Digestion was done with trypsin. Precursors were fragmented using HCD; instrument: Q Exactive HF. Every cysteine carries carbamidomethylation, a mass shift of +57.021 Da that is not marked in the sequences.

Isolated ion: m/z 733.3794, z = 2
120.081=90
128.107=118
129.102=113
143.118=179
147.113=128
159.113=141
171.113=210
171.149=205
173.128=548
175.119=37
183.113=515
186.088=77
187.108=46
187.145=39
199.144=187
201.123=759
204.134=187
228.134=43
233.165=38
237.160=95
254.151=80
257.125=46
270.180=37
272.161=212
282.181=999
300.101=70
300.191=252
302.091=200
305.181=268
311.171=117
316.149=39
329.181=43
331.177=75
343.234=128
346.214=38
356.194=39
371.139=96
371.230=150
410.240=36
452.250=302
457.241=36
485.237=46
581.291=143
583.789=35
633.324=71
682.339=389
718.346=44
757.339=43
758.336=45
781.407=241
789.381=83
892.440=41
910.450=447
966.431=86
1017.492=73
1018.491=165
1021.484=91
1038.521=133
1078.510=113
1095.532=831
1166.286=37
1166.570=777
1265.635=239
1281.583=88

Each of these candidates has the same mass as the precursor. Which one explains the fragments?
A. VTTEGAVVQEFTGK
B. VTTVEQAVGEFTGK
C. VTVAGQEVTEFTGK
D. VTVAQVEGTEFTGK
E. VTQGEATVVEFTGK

The answer is C. The b and y ion matches total 8 for A, 8 for B, 17 for C, 14 for D and 9 for E.

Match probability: 0.99
Fragment annotation: 120.081: immonium F, 129.102: y1-H2O, 143.118: internal VA-CO, 147.113: y1, 171.113: internal VA, 173.128: a2, 183.113: b2-H2O, 186.088: internal GQ, 187.108: y2-NH3, 201.123: b2, 204.134: y2, 228.134: internal VAG, 254.151: internal TVA-H2O, 257.125: internal AGQ, 272.161: internal TVA, 282.181: b3-H2O, 300.191: b3, 305.181: y3, 329.181: internal TVAG, 343.234: a4, 356.194: internal VAGQ, 371.230: b4, 410.240: b5-H2O, 452.250: y4, 581.291: y5, 583.789: y11(2+), 633.324: y12(2+), 682.339: y6, 781.407: y7, 892.440: y8-H2O, 910.450: y8, 1021.484: y9-NH3, 1038.521: y9, 1078.510: y10-NH3, 1095.532: y10, 1166.570: y11, 1265.635: y12